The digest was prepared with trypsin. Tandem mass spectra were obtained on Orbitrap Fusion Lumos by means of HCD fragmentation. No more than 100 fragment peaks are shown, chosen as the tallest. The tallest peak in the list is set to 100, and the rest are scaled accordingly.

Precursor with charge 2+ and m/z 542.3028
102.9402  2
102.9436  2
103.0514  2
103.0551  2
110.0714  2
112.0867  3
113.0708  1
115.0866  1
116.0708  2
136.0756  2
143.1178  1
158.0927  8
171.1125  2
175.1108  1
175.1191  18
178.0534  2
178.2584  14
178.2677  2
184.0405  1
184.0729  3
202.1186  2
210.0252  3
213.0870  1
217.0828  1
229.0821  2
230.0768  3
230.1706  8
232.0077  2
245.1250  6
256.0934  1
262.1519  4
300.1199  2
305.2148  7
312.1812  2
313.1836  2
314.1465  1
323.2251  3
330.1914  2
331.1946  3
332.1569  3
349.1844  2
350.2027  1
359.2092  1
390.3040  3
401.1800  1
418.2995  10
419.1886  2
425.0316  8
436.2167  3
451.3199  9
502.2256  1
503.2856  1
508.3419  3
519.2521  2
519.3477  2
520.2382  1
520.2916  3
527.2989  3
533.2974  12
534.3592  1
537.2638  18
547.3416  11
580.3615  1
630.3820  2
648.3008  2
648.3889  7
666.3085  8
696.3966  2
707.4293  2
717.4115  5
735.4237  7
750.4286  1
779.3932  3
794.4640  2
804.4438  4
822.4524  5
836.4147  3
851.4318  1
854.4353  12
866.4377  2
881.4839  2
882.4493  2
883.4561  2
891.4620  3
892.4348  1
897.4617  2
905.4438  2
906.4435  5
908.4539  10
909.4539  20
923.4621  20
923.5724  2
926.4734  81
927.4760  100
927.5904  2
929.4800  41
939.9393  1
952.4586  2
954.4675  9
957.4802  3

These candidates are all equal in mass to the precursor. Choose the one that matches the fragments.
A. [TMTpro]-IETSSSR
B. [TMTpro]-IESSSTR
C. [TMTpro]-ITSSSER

Answer: A
Matched b and y ions: 11 for A, 5 for B and 4 for C.

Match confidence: 99%
Ions assigned:
175.1191: y1
262.1519: y2
349.1844: y3
436.2167: y4
537.2638: y5
666.3085: y6
418.2995: b1
547.3416: b2
648.3889: b3
735.4237: b4
822.4524: b5
158.0927: y1-NH3
245.1250: y2-NH3
332.1569: y3-NH3
419.1886: y4-NH3
519.2521: y5-H2O
520.2382: y5-NH3
648.3008: y6-H2O
630.3820: b3-H2O
717.4115: b4-H2O
804.4438: b5-H2O
390.3040: a1
519.3477: a2
707.4293: a4
794.4640: a5
533.2974: precursor-H2O++
112.0867: imm. R-NH3
305.2148: cleaved tag